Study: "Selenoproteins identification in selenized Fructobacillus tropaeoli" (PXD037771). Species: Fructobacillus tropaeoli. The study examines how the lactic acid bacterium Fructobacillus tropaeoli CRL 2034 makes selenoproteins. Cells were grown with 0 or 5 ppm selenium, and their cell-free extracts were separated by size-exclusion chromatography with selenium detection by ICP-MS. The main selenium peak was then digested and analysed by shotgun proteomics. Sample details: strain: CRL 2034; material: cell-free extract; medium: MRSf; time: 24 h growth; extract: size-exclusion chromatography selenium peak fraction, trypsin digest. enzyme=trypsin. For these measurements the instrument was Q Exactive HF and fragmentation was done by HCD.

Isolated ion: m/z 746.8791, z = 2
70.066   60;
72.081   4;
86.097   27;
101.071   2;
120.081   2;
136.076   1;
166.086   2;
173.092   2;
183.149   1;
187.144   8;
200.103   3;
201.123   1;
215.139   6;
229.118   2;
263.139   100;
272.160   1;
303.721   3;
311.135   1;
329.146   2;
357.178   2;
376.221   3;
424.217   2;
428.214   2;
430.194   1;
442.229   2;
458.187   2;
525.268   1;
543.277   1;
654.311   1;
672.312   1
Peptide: TLSSATEAQIDLPF 0.60
Precursor neutral mass: 1491.744 Da
Fragment assignments: {"70.066": "P immonium", "86.097": "L/I immonium", "101.071": "Q immonium", "120.081": "F immonium", "166.086": "y1", "173.092": "internal AT", "187.144": "a2", "200.103": "internal AQ", "201.123": "internal LS", "215.139": "b2", "229.118": "internal ID", "263.139": "y2", "311.135": "internal EAQ-H2O", "329.146": "internal EAQ", "357.178": "internal QID", "376.221": "y3", "428.214": "internal AQID", "430.194": "internal TEAQ", "442.229": "b5-H2O", "543.277": "b6-H2O", "672.312": "b7-H2O"}